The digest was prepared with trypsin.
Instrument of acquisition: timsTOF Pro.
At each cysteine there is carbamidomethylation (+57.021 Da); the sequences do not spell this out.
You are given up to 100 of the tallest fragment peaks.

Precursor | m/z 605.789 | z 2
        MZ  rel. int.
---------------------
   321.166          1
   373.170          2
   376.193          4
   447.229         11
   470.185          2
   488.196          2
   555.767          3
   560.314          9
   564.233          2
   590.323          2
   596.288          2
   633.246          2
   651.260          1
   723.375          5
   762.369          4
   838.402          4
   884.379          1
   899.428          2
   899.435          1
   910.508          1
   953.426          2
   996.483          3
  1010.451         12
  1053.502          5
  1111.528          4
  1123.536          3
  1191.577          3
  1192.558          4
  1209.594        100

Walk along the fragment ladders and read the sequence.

From precursor m/z 605.789 and charge 2+, the neutral mass comes to 1209.563 Da.

We read the y series from the C-terminus, starting from water plus a proton (19.018):
y(n) 376.193: +357.175 = an unread stretch
y(n) 447.229: +71.036 = A
y(n) 560.314: +113.085 = L/I
y(n) 723.375: +163.061 = Y
y(n) 838.402: +115.027 = D
y(n) 953.426: +115.024 = D
y(n) 1010.451: +57.025 = G
y(n) 1123.536: +113.085 = L/I
Last y ion to MH+: 87.03 = S

In the b series, reading runs from the N-terminus and begins at a proton (1.007):
b(n) 373.170: +372.163 = tentatively W + W
b(n) 488.196: +115.026 = D
b(n) 651.260: +163.064 = Y

From these steps alone: SLGDDYLA<357.175>. Any L could be I.

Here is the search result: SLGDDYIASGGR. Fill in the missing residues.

357.175 Da is SGGR, whose residues add up to 357.176.
The whole peptide comes to 1209.563 Da, against 1209.563 measured.

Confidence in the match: 99%
Marked peaks: 1010.451: y10; 447.229: y5; 560.314: y6; 723.375: y7; 376.193: y4; 838.402: y8; 1123.536: y11; 488.196: b5; 953.426: y9; 470.185: b5-H2O; 373.170: b4; 633.246: b6-H2O; 651.260: b6